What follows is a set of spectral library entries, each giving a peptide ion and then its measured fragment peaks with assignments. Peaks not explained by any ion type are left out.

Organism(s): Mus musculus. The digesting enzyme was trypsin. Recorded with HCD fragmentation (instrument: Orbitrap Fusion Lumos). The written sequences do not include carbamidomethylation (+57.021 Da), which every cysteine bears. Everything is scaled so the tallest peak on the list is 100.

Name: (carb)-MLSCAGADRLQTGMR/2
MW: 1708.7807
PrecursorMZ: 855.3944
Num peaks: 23
133.043 4 imm C(cam)
147.058 3 a1
175.053 13 b1
175.119 24 y1
288.137 14 b2
363.180 5 y3
375.167 6 b3
431.240 56 y7++
464.225 9 y4
588.300 5 y11++
592.287 5 y5
705.371 7 y6
768.371 5 y14++
844.453 4 y7-NH3
846.398 17 prec-H2O++
846.884 100 prec-NH3++
1030.512 5 y9-NH3
1087.523 18 y10-NH3
1158.567 14 y11-NH3
1318.600 6 y12-NH3
1405.630 12 y13-NH3
1507.685 4 a14
1535.686 8 b14
Posterior probability: 0.90

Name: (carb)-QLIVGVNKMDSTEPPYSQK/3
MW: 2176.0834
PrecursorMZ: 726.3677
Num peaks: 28
129.103 38 y1-H2O
130.086 10 y1-NH3
136.075 24 imm Y
144.076 12 a1
147.112 10 y1
172.072 70 b1
268.129 8 b2-NH3
285.156 84 b2
360.191 20 y6++
362.204 8 y3
398.240 33 b3
445.207 7 PPYS internal
480.285 10 b4-NH3
525.272 8 y4
554.333 9 b5
622.320 14 y5
701.361 48 y6-H2O
719.372 100 y6
840.902 28 y15++
848.422 37 y7
881.928 10 y16-NH3++
890.429 38 y16++
946.979 13 y17++
949.467 24 y8
1003.511 21 y18++
1036.494 11 y9
1151.522 11 y10
1282.563 16 y11
Posterior probability: 0.90

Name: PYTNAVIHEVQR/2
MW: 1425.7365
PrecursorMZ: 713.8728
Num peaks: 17
136.074 28 imm Y
175.118 46 y1
233.129 76 a2
261.122 44 b2
362.170 20 b3
531.289 30 y4
547.253 31 b5
583.815 36 y10++
651.310 22 y5-NH3
668.353 90 y5
704.867 21 prec-H2O++
705.354 59 prec-NH3++
781.435 100 y6
880.503 65 y7
951.541 48 y8
1065.575 47 y9
1166.628 65 y10
Posterior probability: 0.99